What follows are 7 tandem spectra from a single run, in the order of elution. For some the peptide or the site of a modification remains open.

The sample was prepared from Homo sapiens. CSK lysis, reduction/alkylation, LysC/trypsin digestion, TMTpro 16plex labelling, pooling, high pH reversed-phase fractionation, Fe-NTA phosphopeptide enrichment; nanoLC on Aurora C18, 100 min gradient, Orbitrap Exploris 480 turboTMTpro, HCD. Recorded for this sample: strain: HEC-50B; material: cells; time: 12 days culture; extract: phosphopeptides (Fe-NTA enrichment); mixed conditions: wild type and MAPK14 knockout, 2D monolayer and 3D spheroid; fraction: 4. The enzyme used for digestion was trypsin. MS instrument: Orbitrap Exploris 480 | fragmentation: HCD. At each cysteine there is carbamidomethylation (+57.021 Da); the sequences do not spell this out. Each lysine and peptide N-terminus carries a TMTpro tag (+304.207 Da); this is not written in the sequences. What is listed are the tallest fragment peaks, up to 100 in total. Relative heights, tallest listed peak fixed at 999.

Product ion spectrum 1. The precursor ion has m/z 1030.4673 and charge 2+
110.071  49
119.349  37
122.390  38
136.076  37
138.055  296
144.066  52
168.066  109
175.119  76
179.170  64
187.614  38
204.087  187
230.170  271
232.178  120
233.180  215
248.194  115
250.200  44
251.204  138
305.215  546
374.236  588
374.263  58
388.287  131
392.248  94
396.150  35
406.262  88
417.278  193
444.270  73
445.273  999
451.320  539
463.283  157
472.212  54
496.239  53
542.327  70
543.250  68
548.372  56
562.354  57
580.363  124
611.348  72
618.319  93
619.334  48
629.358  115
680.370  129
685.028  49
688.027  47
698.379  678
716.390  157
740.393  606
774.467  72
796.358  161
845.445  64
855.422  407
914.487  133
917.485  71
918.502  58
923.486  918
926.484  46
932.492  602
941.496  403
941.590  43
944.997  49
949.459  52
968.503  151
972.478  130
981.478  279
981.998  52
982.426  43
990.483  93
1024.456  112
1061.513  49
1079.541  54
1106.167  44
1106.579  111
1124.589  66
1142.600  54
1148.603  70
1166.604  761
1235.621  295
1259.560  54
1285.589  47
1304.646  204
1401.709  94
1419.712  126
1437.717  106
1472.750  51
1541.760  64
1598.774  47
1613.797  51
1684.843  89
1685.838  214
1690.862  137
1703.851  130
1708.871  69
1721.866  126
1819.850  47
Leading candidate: S[+79.9663]APSS[+79.9663]PTLDCEK
Reliability: 98%
Alternatives: none close
Ions assigned: y(1) (451.320) | y(2) (580.363) | y(3) (740.393) | y(4) (855.422) | y(5) (968.503) | y(7) (1166.604) | b(1) (472.212) | b(2) (543.250) | y(2)-H2O (562.354) | y(7)-H2O (1148.603) | y(8)-H3PO4 (1235.621) | y(8)-H3PO4(2+) (618.319) | y(10)-H3PO4 (1419.712) | b(2)-H3PO4 (445.273) | b(3)-H3PO4 (542.327) | b(4)-H3PO4 (629.358) | b(5)-H3PO4 (796.358) | prec-H3PO4(2+) (981.478) | cleaved tag (305.215)

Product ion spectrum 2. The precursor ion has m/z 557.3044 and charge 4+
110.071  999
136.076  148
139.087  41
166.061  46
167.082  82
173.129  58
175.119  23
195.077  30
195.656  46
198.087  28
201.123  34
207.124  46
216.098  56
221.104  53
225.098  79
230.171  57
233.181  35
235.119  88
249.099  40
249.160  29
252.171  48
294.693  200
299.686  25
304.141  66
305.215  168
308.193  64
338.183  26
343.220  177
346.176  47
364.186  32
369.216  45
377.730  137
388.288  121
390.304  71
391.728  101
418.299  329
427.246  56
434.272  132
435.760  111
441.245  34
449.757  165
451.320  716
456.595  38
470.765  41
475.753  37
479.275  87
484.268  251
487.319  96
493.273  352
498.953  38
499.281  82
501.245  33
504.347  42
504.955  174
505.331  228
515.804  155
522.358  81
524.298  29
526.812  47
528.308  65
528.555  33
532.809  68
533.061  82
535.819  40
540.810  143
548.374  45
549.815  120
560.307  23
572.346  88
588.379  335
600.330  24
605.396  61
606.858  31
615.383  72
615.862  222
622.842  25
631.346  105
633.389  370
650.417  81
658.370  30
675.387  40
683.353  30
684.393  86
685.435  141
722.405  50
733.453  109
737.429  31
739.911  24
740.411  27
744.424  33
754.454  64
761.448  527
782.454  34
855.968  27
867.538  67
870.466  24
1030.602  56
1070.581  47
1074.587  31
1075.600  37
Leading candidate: ISQQHSIYIS[+79.9663]PHK
Reliability: 99%
Alternatives: none close
Ions assigned: y(1) (451.320) | y(2) (588.379) | y(2)(2+) (294.693) | y(3) (685.435) | y(3)(2+) (343.220) | b(1) (418.299) | b(2) (505.331) | b(3) (633.389) | b(4) (761.448) | b(5)(2+) (449.757) | b(6)(2+) (493.273) | b(7)(2+) (549.815) | b(8)(2+) (631.346) | y(4)-H3PO4 (754.454) | y(4)-H3PO4(2+) (377.730) | y(5)-H3PO4 (867.538) | y(5)-H3PO4(2+) (434.272) | y(6)-H3PO4 (1030.602) | y(6)-H3PO4(2+) (515.804) | y(7)-H3PO4(2+) (572.346) | y(8)-H3PO4(2+) (615.862) | y(9)-H3PO4(2+) (684.393) | y(12)-H3PO4(2+) (855.968) | b(2)-H2O (487.319) | b(3)-H2O (615.383) | b(4)-NH3 (744.424) | b(5)-NH3(2+) (441.245) | b(6)-H2O(2+) (484.268) | b(7)-H2O(2+) (540.810) | b(10)-H3PO4(2+) (722.405) | a(1) (390.304) | a(3) (605.396) | a(4) (733.453) | prec-H3PO4(4+) (532.809) | int. SI-CO (173.129) | int. SQ-H2O (198.087) | int. SI (201.123) | int. PH-CO (207.124) | int. SQ (216.098) | int. HS (225.098) | int. PH (235.119) | int. HSI (338.183) | int. SIY-H2O (346.176) | int. SIY (364.186) | int. HSIY (501.245) | imm(H) (110.071) | imm(Y) (136.076) | cleaved tag (305.215) | prec-H3PO4(4+) iso1 (533.061)

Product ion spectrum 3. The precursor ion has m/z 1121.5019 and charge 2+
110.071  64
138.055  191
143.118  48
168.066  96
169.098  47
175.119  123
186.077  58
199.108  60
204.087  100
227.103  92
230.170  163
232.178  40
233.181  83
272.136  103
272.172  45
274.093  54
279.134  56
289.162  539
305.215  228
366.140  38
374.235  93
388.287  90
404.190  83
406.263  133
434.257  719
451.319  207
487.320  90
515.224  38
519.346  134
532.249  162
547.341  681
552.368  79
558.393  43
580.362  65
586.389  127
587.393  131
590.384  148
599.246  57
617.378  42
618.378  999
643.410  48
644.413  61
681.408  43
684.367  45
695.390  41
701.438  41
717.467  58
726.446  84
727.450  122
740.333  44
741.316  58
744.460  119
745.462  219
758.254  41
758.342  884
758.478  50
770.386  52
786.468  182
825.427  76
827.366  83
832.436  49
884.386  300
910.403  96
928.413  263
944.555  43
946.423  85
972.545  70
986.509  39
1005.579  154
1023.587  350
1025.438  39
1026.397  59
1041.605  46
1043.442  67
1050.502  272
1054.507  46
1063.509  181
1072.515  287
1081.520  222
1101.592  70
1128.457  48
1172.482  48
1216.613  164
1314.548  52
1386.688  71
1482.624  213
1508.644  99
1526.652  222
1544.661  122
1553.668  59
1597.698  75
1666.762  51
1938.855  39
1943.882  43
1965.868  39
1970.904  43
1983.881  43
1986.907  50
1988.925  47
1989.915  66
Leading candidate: ELAPAWEDTS[+79.9663]PEQDNR
Reliability: 98%
Alternatives: none close
Ions assigned: y(1) (175.119) | y(2) (289.162) | y(3) (404.190) | y(4) (532.249) | y(6) (758.342) | y(8) (1026.397) | b(1) (434.257) | b(2) (547.341) | b(3) (618.378) | b(5) (786.468) | b(6) (972.545) | b(7) (1101.592) | b(8) (1216.613) | y(2)-NH3 (272.136) | y(4)-NH3 (515.224) | y(6)-H2O (740.333) | y(6)-NH3 (741.316) | y(7)-H3PO4 (827.366) | y(8)-H3PO4 (928.413) | y(9)-H3PO4 (1043.442) | y(10)-H3PO4 (1172.482) | y(13)-H3PO4 (1526.652) | y(14)-H3PO4 (1597.698) | b(10)-H3PO4 (1386.688) | a(1) (406.263) | a(2) (519.346) | a(3) (590.384) | a(5) (758.478) | a(6) (944.555) | prec-H3PO4(2+) (1072.515) | int. AP (169.098) | int. PE-CO (199.108) | int. PE (227.103) | int. PAWED (599.246) | cleaved tag (305.215)

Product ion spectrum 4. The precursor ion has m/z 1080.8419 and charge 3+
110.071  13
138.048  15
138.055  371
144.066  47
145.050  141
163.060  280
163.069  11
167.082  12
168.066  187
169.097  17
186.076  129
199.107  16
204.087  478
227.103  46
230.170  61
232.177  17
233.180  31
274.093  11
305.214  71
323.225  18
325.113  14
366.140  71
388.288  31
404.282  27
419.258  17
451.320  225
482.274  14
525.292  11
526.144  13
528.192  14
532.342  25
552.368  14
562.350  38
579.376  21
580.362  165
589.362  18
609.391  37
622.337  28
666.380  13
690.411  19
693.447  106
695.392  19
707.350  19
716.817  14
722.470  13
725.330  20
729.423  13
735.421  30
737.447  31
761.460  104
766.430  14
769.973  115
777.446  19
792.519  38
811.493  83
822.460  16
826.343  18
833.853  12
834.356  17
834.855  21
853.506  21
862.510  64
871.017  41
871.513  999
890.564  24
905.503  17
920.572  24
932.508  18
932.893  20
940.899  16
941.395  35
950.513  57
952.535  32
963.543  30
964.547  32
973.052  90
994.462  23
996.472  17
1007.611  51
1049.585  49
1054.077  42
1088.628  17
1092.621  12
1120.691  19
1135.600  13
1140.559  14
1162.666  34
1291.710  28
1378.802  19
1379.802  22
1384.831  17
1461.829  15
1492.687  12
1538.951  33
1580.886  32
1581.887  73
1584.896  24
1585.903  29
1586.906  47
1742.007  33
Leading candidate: GLNTSQESDDDILDESSS[+79.9663]PEGTQK
Reliability: 50%
Alternatives: GLNTSQESDDDILDES[+79.9663]SSPEGTQK (prob. 15%); GLNTSQESDDDILDESS[+79.9663]SPEGTQK (prob. 15%); GLNTSQES[+79.9663]DDDILDESSSPEGTQK (prob. 5%)
Ions assigned for the leading candidate: y(1) (451.320) | y(2) (579.376) | y(4) (737.447) | y(6) (963.543) | y(6)(2+) (482.274) | b(3) (589.362) | b(4) (690.411) | b(5) (777.446) | b(6) (905.503) | y(2)-NH3 (562.350) | cleaved tag (305.214) | y(6) iso1 (964.547)

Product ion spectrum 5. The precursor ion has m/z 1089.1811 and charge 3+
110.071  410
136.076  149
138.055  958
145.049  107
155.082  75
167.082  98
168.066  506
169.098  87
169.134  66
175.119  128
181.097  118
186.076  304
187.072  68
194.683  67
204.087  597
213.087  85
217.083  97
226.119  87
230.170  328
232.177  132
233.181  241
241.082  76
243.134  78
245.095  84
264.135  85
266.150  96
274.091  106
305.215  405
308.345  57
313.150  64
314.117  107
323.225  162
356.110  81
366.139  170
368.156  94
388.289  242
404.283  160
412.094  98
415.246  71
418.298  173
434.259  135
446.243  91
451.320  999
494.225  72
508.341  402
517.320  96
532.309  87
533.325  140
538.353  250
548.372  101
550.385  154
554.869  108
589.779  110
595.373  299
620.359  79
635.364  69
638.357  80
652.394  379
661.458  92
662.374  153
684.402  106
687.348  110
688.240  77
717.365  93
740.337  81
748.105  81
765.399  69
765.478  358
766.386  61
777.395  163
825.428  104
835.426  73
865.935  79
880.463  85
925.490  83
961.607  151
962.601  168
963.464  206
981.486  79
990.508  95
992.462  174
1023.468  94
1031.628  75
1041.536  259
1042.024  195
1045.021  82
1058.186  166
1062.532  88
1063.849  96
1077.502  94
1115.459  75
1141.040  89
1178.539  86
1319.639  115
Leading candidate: IDEDGENTQIEDTEPM[+15.9949]S[+79.9663]PVLNSK
Reliability: 90%
Alternatives: IDEDGENTQIEDT[+79.9663]EPM[+15.9949]SPVLNSK (prob. 5%)
Ions assigned for the leading candidate: y(1) (451.320) | y(2) (538.353) | y(3) (652.394) | y(4) (765.478) | y(6) (961.607) | b(1) (418.298) | b(2) (533.325) | b(3) (662.374) | b(4) (777.395) | b(6) (963.464) | b(7) (1077.502) | b(8) (1178.539) | y(3)-NH3 (635.364) | int. PM[+15.9949]S[+79.9663] (412.094) | cleaved tag (305.215)

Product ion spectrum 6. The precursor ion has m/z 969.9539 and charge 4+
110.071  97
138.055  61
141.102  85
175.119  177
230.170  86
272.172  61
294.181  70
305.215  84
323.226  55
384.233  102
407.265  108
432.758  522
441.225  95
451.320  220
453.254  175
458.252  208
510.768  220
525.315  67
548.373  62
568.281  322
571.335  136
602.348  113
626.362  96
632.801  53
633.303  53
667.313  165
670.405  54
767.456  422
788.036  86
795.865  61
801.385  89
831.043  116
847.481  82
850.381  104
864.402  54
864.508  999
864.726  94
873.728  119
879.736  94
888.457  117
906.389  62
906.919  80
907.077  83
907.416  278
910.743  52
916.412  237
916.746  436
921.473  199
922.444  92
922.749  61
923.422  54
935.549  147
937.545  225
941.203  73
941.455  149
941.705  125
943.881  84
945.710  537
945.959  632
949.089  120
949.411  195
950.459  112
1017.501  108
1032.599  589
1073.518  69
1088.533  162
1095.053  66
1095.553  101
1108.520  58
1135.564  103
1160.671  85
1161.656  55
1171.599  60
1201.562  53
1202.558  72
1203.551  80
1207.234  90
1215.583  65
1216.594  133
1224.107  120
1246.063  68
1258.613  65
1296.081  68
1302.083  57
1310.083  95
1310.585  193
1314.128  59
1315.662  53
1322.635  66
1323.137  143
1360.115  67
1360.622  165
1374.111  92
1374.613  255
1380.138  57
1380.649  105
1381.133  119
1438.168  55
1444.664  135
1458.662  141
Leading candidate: SLREDDDES[+79.9663]AGENRLEEEEEQPAPPVLPWR
Reliability: 99%
Alternatives: none close
Ions assigned: y(1) (175.119) | y(3) (458.252) | y(4) (571.335) | y(5) (670.405) | y(6) (767.456) | y(6)(2+) (384.233) | y(7) (864.508) | y(7)(2+) (432.758) | y(8) (935.549) | y(9) (1032.599) | y(18)(2+) (1095.053) | b(5)(2+) (453.254) | b(6)(2+) (510.768) | b(7) (1135.564) | b(7)(2+) (568.281) | b(8)(2+) (632.801) | b(20)(3+) (906.389) | y(3)-NH3 (441.225) | y(7)-NH3 (847.481) | y(23)-H3PO4(2+) (1322.635) | y(24)-H3PO4(2+) (1380.138) | b(9)-H3PO4(2+) (667.313) | b(12)-H3PO4(2+) (795.865) | b(20)-H3PO4(2+) (1310.083) | b(21)-H3PO4(2+) (1374.111) | int. PPV (294.181) | int. PPVL (407.265) | cleaved tag (305.215) | b(8)(2+) iso1 (633.303) | y(18)(2+) iso1 (1095.553) | b(20)-H3PO4(2+) iso1 (1310.585) | y(23)-H3PO4(2+) iso1 (1323.137) | b(21)-H3PO4(2+) iso1 (1374.613) | y(24)-H3PO4(2+) iso1 (1380.649)

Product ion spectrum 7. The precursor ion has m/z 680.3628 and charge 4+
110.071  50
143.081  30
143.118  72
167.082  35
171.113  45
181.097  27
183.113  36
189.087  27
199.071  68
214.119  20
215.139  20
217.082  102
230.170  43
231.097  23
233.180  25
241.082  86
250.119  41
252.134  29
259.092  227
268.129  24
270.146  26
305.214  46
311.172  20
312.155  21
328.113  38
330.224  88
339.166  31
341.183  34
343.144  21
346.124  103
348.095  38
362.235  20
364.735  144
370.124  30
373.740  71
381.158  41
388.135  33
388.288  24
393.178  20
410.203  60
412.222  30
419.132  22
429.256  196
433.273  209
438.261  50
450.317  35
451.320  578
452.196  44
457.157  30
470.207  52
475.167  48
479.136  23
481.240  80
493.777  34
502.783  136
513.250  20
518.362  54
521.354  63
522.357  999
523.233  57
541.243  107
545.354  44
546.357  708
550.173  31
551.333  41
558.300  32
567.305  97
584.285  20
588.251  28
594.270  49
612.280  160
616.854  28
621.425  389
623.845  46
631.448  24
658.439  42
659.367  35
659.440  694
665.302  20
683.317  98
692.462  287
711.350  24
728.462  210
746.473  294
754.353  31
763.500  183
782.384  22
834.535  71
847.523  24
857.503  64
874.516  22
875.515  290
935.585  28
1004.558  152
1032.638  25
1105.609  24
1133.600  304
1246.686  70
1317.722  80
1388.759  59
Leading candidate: GAILSEEELAAMS[+79.9663]PTAAAVAK
Reliability: 99%
Alternatives: none close
Ions assigned: y(1) (451.320) | y(2) (522.357) | y(3) (621.425) | y(4) (692.462) | y(5) (763.500) | y(6) (834.535) | y(7) (935.585) | y(8) (1032.638) | b(1) (362.235) | b(2) (433.273) | b(3) (546.357) | b(4) (659.440) | b(5) (746.473) | b(6) (875.515) | b(7) (1004.558) | b(8) (1133.600) | b(9) (1246.686) | b(10) (1317.722) | b(11) (1388.759) | y(5)-NH3(2+) (373.740) | y(9)-H3PO4(2+) (551.333) | y(10)-H3PO4(2+) (616.854) | b(5)-H2O (728.462) | b(6)-H2O (857.503) | a(3) (518.362) | a(4) (631.448) | a(6) (847.523) | a(8) (1105.609) | int. AA (143.081) | int. AV-CO (143.118) | int. AV (171.113) | int. SE-CO (189.087) | int. SE-H2O (199.071) | int. AAA (214.119) | int. SE (217.082) | int. EE-CO (231.097) | int. EE-H2O (241.082) | int. PTA-H2O (252.134) | int. EE (259.092) | int. PTA (270.146) | int. SEE-H2O (328.113) | int. PTAA (341.183) | int. SEE (346.124) | int. EEE-H2O (370.124) | int. EEE (388.135) | int. PTAAA (412.222) | int. SEEE (475.167) | cleaved tag (305.214)